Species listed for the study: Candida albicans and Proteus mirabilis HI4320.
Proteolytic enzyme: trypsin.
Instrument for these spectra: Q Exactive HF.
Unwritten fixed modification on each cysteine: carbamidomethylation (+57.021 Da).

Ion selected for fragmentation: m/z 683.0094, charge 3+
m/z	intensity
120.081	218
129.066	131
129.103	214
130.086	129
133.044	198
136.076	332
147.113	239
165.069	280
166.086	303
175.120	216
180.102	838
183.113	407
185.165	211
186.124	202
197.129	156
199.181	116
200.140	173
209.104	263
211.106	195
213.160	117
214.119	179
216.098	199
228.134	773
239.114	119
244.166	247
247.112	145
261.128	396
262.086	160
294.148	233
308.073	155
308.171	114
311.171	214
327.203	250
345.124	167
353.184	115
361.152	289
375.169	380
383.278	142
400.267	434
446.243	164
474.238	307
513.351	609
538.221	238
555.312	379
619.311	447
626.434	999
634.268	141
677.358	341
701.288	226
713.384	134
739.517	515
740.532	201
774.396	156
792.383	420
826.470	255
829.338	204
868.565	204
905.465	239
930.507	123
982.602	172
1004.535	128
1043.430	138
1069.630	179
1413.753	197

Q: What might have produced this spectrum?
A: LNVM[+15.9949]CPSCSNEIIIRPK (prob. 99%)

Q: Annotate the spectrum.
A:
| m/z | ion |
|---|---|
| 129.103 | y1-H2O |
| 130.086 | y1-NH3 |
| 133.044 | C(cam) immonium |
| 147.113 | y1 |
| 200.140 | a2 |
| 211.106 | b2-NH3 |
| 228.134 | b2 |
| 244.166 | y2 |
| 327.203 | b3 |
| 345.124 | int CPS |
| 361.152 | int NVM[+15.9949] |
| 383.278 | int IIR |
| 400.267 | y3 |
| 446.243 | a4 |
| 474.238 | b4 |
| 513.351 | y4 |
| 626.434 | y5 |
| 634.268 | b5 |
| 739.517 | y6 |
| 868.565 | y7 |
| 982.602 | y8 |
| 1069.630 | y9 |
| 1413.753 | y12 |

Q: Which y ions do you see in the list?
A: y1, y2, y3, y4, y5, y6, y7, y8, y9 and y12.